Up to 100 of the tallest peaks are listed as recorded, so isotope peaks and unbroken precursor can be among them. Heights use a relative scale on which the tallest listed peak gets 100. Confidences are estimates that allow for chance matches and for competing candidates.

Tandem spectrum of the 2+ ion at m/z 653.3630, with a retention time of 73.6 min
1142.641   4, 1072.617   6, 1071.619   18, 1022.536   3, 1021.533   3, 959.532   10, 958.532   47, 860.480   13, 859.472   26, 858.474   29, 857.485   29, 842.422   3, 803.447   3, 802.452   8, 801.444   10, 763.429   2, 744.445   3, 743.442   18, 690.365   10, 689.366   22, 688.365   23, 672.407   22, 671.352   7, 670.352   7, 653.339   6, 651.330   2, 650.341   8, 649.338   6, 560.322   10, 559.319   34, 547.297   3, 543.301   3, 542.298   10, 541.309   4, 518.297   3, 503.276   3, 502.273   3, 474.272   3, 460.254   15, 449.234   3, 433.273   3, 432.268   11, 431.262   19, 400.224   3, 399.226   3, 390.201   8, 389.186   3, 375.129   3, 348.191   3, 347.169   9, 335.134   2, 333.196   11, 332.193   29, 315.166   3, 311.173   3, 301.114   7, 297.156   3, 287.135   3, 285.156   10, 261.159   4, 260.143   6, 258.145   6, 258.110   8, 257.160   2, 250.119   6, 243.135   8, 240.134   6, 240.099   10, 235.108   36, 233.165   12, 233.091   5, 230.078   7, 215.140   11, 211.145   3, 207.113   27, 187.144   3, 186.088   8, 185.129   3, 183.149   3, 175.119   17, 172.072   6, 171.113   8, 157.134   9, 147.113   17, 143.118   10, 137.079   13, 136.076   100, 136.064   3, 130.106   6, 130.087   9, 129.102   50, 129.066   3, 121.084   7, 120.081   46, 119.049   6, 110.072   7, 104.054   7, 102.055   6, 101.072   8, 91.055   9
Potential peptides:
1) YALTNALVIGDR - 0.99
Calculated monoisotopic mass: 1304.7089 Da | Precursor error: +2.0 ppm | Cleavages seen: 10 of 11 | From protein: Hydrolase (SMU_1278c, Q8DTQ1) | Residues: 150-161 | Taxon: Streptococcus mutans | Residues the ladder does not order: G10-D11
Explained peaks:
imm(Y) 136.076
imm(Y) isotope 137.079
int. IG-CO 143.118
int. AL-CO 157.134
int. IG 171.113
y1 175.119
int. AL 185.129
int. NA 186.088
int. LT-CO 187.144
a2 207.113
int. LT 215.140
b2 235.108
int. TNA 287.135
y3 347.169
b3 348.191
b4 449.234
y4 460.254
y5-H2O 541.309
y5-NH3 542.298
y5-NH3 isotope 543.301
y5 559.319
y5 isotope 560.322
y6 672.407
y7 743.442
y7 isotope 744.445
y8 857.485
y9 958.532
y9 isotope 959.532
y10 1071.619
y10 isotope 1072.617
y11 1142.641
Probably mixed in: MKELFIGNYGLEQVGQK, charge 3, m/z 652.01; its peaks: y1 147.113, b2 260.143, y3 332.193, b3 389.186, y4 431.262, b4 502.273, b5 649.338, y6 688.365, y7 801.444, y8 858.474, y9 1021.533

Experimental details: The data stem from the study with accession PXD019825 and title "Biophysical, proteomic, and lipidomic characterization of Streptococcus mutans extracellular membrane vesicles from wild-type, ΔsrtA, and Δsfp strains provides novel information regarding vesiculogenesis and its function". Sample organism: Streptococcus mutans serotype C. Sample conditions: material: cytoplasmic membrane; medium: Terleckyj defined medium; genotype: srtA deletion. Proteolysis: trypsin. The data come from Q Exactive HF.